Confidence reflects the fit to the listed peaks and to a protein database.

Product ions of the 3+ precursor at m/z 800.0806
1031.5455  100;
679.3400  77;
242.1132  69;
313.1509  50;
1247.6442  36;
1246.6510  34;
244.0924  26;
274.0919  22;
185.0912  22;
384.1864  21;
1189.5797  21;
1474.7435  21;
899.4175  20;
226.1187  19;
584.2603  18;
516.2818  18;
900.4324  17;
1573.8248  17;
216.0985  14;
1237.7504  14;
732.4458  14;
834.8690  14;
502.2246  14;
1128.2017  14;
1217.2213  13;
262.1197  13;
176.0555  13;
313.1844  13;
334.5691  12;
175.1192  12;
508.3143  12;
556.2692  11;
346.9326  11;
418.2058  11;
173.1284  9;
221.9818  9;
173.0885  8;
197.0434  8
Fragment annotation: y1 +R 175.1192; y8 1031.5455; y8^2+ 516.2818; y11 +GSA 1246.6510; y13 +EV 1474.7435; y14 +V 1573.8248; b2 +[Acetyl]-AA 185.0912; b3 +G 242.1132; b4 +A 313.1509; b5 +A 384.1864; b7 +EA 584.2603; a7 556.2692; internal-GSA 216.0985; internal-PQ 226.1187; internal-AAAV 313.1844; y11 iso1 1247.6442
Matches:
1. [Acetyl]-AAGAAEAAAVVEVGSAPQFEELLR | fairly high
Mods: acetylation on the N-terminus
Formula: C105H168N28O36
Intensity explained: 56%
Bonds covered: 10 of 23
Neutral mass: 2397.220 Da

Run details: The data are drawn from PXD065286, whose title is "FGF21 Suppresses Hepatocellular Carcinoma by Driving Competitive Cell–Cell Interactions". Organism of origin: Canis lupus familiaris. MDCK cells with Tet-induced Scrib shRNA, biotin-switch assay, S-nitrosylated cysteines labelled with iodoTMT, anti-FLAG immunoprecipitation of ASK1, tryptic digestion, LC-MS/MS on Q Exactive. Conditions of this sample: strain: MDCK; material: cells; genotype: FLAG-tagged ASK1 stable expression with tetracycline-inducible Scrib shRNA; extract: biotin switch, anti-FLAG immunoprecipitation of ASK1, trypsin digest. Peptides were generated by digestion with trypsin. Instrument | Q Exactive.